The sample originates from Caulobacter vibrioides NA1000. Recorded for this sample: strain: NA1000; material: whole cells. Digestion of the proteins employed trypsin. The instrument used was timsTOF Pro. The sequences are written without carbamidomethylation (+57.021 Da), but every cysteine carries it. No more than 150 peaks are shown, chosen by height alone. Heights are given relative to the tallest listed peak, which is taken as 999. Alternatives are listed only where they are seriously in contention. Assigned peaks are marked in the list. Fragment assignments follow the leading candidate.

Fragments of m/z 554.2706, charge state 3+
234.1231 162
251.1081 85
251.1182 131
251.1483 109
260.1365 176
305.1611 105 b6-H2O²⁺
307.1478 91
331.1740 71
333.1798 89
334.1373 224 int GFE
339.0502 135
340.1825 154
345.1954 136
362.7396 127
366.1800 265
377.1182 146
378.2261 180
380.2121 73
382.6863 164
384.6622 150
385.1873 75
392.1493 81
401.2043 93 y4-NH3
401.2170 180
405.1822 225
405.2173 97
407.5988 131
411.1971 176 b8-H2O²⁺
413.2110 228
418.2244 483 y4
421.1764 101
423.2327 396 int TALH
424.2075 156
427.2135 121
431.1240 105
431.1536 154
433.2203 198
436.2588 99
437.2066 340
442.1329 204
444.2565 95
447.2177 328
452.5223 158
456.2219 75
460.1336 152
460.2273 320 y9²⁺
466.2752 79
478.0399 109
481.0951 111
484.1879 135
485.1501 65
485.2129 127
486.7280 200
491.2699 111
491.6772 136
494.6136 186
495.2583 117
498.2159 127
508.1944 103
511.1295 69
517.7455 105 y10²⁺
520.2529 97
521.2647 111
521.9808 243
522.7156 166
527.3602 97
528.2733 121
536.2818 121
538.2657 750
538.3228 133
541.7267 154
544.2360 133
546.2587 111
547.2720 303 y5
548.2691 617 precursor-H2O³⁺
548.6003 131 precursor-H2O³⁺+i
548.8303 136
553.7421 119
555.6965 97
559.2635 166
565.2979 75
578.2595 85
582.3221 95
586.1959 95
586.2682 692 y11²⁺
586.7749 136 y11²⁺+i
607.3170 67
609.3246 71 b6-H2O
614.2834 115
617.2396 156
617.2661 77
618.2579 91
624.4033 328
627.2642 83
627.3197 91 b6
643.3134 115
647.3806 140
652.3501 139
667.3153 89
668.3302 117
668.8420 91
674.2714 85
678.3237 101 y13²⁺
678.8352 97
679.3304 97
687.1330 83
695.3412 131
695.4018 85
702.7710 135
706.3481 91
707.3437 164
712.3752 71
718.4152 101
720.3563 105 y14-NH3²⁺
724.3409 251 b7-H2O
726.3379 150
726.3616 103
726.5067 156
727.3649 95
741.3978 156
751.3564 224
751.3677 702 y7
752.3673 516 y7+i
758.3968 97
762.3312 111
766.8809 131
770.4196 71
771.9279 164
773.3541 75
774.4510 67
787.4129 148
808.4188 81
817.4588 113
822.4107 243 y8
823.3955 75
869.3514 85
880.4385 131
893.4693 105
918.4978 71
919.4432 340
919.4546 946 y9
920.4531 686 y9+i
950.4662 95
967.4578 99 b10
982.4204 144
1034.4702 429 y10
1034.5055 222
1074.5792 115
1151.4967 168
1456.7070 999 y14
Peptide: GFTALHDPAGFEN(deam)GVK, 95%
Modifications: deamidation on N13; Precursor error: +0.4 ppm; Cleavages seen: 10 of 15; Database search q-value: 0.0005; Observed mass: 1659.790 Da; Order taken from the database: G1-F2, A4-L5, N13-K16